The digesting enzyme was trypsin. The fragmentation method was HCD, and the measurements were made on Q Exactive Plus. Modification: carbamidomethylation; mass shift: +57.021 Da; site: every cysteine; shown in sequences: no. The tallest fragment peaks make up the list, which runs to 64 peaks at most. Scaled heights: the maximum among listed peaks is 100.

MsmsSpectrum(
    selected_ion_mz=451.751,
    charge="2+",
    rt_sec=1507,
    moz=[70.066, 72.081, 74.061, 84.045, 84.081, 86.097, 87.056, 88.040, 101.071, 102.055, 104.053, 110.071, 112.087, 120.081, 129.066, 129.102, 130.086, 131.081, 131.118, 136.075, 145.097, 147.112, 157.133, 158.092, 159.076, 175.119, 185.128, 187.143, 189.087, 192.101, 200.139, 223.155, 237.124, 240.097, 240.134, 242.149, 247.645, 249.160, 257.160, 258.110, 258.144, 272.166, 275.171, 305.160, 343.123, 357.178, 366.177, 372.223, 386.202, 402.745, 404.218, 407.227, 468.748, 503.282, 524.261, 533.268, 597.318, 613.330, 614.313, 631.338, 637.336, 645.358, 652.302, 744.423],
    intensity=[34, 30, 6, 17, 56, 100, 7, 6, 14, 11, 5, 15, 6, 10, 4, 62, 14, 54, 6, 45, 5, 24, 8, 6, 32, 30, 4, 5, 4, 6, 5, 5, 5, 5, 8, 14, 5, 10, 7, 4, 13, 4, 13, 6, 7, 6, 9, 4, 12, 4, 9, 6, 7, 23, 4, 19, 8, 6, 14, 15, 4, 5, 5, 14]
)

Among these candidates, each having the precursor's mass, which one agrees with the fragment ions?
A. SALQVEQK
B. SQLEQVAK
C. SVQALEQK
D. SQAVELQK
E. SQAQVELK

A = SALQVEQK.

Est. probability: 0.99
Marked peaks: y1 147.112 | y2 275.171 | y4 503.282 | y5 631.338 | y6 744.423 | b2 159.076 | y1-H2O 129.102 | y1-NH3 130.086 | y2-H2O 257.160 | y2-NH3 258.144 | y3-H2O 386.202 | y5-H2O 613.330 | y5-NH3 614.313 | a2 131.081 | AL-CO internal 157.133 | AL internal 185.128 | EQ-H2O internal 240.097 | LQ internal 242.149 | EQ internal 258.110 | QVE internal 357.178 | immonium V 72.081 | immonium E-H2O 84.045 | immonium K-NH3 84.081 | immonium L/I 86.097 | immonium Q 101.071 | immonium E 102.055